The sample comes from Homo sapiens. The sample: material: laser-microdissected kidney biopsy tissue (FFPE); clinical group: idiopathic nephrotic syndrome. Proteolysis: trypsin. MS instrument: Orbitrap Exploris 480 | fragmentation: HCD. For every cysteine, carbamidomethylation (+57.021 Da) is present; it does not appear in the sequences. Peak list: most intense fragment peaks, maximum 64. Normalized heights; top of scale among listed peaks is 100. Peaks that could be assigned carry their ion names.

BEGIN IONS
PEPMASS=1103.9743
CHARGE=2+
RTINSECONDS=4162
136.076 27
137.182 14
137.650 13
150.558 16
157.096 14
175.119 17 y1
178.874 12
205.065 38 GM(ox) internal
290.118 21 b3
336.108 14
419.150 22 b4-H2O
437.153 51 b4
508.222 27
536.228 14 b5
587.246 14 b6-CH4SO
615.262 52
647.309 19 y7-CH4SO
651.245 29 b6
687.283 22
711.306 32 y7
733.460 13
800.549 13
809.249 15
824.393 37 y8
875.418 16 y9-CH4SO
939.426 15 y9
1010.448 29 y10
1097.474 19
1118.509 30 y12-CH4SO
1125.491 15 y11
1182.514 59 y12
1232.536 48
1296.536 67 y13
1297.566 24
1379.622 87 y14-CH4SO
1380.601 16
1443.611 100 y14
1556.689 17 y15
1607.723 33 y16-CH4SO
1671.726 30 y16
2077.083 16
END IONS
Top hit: TMGM(ox)VDIFNGDADLSGM(ox)TGSR
Estimated probability: 95%
PTMs: oxidation on M4 and oxidation on M17
Theoretical neutral mass: 2205.9341 Da
Mass error: -0.0 ppm
Explained intensity: 68%
Backbone bonds with an ion: 13 of 20
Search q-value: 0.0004
Protein match: Serpin B3 (SERPINB3, P29508)
Location: 301-321
Measured neutral mass: 2205.934 Da
Stretches of unproven order: T1-G3, S15-S20